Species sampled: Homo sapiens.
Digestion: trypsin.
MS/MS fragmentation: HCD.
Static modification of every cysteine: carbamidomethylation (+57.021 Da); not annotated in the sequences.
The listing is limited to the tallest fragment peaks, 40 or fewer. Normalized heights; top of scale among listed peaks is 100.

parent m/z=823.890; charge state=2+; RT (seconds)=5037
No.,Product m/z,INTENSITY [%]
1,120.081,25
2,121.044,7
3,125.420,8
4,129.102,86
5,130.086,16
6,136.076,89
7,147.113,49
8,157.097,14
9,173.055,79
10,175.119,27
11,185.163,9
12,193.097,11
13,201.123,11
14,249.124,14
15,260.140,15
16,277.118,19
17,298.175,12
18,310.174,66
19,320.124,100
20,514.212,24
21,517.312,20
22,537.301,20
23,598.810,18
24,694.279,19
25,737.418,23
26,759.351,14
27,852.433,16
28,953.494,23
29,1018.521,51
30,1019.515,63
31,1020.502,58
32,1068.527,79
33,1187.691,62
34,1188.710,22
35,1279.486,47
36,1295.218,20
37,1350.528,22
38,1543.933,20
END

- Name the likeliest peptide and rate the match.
  [Carbamyl]-EFMKDTDSINLYK, 99%

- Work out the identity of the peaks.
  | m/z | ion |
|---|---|
| 120.081 | imm. F |
| 129.102 | y1-H2O |
| 130.086 | y1-NH3 |
| 136.076 | imm. Y |
| 147.113 | y1 |
| 173.055 | b1 |
| 201.123 | int SI |
| 260.140 | int MK |
| 310.174 | y2 |
| 320.124 | b2 |
| 537.301 | y4 |
| 598.810 | y10++ |
| 694.279 | b5 |
| 737.418 | y6 |
| 953.494 | y8 |
| 1068.527 | y9 |

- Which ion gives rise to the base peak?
  Peak m/z 320.124 -> b2: the first 2 residues (EF), charge 1+.

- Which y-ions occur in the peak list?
  y1, y2, y4, y6, y8, y9 and y10.